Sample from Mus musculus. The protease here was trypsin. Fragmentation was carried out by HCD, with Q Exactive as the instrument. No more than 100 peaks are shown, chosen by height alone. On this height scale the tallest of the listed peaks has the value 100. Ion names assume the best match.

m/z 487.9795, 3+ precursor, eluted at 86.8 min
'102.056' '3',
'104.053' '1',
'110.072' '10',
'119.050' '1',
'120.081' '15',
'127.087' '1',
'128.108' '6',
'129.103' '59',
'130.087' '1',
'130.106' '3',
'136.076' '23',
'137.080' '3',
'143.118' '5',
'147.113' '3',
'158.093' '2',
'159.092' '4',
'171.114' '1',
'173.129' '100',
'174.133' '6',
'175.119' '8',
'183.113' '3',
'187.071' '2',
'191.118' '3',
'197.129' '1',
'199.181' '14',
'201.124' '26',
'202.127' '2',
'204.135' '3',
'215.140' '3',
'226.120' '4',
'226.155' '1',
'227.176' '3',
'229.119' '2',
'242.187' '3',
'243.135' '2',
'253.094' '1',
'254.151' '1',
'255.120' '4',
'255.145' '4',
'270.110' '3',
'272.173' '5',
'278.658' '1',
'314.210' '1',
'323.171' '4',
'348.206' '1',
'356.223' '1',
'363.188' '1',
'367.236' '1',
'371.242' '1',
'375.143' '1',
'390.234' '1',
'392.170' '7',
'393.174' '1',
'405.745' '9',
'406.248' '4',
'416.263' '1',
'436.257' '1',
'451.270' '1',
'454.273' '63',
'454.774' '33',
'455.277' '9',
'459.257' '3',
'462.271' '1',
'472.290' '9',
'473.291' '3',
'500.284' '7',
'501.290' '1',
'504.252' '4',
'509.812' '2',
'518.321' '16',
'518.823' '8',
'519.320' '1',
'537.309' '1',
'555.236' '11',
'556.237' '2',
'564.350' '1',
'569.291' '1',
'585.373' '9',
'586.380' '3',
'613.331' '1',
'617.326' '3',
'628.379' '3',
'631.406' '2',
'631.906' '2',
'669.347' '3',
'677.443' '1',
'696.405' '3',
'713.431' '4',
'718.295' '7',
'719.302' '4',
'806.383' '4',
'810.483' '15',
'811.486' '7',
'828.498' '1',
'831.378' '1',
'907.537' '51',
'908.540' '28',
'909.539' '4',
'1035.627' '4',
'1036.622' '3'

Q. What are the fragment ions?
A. a2 at 173.129, y8(2+) at 454.273, y8 at 907.537, y8(2+) iso1 at 454.774, y8 iso1 at 908.540, b2 at 201.124, y9(2+) at 518.321, y7 at 810.483, internal IL-CO at 199.181, y7(2+) at 405.745, y8(2+) iso2 at 455.277, y4 at 472.290, y5 at 585.373, y9(2+) iso1 at 518.823, y1 at 175.119, y7 iso1 at 811.486, a2 iso1 at 174.133, y2 at 272.173, y6 at 713.431, y7(2+) iso1 at 406.248, y8 iso2 at 909.539, internal PPQ at 323.171, y9 at 1035.627, y2-NH3 at 255.145, internal PQ at 226.120, internal IT at 215.140, internal IK at 242.187, internal IL at 227.176, y4 iso1 at 473.291, b2-H2O at 183.113, y5 iso1 at 586.380, y9 iso1 at 1036.622, y6-NH3 at 696.405, b2 iso1 at 202.127, y11(2+) at 631.406, y1-NH3 at 158.093, y9-NH3(2+) at 509.812, b3 at 314.210, internal PPQI at 436.257, internal VP at 197.129, y9(2+) iso2 at 519.320, internal PPQIT at 537.309, internal KPPQ at 451.270, y3 at 371.242, internal KP at 226.155

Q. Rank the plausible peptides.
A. SILIKPPQITVPR - 99%

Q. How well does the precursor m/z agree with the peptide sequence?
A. Error in ppm: +6.0 (calculated m/z 487.9766).

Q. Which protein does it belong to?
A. Linker for activation of T-cells family member 1 (Lat, O54957), residues 49 to 61.

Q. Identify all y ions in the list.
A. y1, y2, y3, y4, y5, y6, y7, y8, y9 and y11.

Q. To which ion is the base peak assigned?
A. Identity of m/z 173.129: a2 - the first 2 residues (SI), charge 1+, minus CO.